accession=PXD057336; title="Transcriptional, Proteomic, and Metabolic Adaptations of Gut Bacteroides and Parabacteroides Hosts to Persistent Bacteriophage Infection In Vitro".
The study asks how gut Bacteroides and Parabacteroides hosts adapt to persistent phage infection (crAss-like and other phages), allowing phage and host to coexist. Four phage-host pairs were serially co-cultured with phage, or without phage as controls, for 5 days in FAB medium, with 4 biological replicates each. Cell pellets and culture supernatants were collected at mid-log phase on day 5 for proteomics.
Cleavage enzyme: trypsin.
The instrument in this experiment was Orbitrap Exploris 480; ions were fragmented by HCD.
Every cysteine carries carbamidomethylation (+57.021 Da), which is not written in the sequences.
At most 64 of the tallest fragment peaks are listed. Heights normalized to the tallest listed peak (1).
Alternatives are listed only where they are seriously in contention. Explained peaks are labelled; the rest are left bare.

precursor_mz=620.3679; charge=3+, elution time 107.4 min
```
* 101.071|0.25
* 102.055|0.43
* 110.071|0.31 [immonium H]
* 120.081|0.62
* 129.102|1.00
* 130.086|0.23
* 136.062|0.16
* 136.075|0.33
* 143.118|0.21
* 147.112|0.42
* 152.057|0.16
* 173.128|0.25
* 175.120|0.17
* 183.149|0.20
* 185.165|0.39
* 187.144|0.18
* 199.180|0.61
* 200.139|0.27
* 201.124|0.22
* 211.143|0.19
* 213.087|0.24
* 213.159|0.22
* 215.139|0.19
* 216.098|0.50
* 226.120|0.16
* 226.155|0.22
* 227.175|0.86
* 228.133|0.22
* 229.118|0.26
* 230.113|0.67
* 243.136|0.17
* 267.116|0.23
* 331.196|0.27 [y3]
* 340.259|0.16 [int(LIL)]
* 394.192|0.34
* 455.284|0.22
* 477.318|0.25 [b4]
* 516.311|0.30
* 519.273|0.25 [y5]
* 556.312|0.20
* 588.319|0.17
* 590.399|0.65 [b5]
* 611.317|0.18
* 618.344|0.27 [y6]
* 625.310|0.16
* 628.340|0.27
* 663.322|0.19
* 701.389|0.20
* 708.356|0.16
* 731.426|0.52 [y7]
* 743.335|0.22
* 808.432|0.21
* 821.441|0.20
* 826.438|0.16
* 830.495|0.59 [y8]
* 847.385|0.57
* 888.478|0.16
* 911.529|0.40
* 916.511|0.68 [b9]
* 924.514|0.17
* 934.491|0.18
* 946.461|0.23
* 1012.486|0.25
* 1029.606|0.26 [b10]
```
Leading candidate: HLILLPGDGIVLVTSPKS
Confidence: fairly confident
Modifications: none
Calculated monoisotopic mass: 1858.0928 Da
Precursor mass error: -5.9 ppm
Residues the ladder does not order: H1-L4, P6-G9, T14-S15, P16-S18